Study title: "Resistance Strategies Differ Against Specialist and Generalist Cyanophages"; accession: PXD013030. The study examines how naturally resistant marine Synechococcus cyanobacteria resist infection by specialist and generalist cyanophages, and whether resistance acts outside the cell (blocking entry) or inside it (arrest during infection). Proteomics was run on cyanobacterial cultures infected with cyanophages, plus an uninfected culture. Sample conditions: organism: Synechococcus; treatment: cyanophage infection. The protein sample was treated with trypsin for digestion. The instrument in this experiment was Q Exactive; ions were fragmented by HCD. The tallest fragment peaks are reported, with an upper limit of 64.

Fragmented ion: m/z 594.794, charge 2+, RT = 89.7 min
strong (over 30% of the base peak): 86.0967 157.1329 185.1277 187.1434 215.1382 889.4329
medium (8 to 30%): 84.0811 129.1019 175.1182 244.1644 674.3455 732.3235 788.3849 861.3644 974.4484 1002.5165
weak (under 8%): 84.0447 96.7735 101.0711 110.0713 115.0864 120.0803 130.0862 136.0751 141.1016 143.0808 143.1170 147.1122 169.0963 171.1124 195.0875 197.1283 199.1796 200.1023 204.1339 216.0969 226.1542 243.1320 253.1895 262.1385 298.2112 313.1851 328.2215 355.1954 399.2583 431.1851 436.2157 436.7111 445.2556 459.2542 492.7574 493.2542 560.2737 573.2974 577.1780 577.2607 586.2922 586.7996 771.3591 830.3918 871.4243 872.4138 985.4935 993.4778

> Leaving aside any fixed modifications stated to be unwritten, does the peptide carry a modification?
No, none.

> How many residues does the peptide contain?
11 residues.

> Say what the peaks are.
y1 (175.12), y5 (560.27), y7 (732.32), y8 (861.36), y8++ (431.19), y9 (974.45), b2 (215.14), b3 (328.22), b2-H2O (197.13), a2 (187.14), internal AA-CO (115.09), internal AA (143.08), internal AQ (200.10), internal LE (243.13), E-H2O immonium (84.04), L/I immonium (86.10), Q immonium (101.07)

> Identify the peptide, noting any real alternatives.
TLLEGDDAAQR (very high)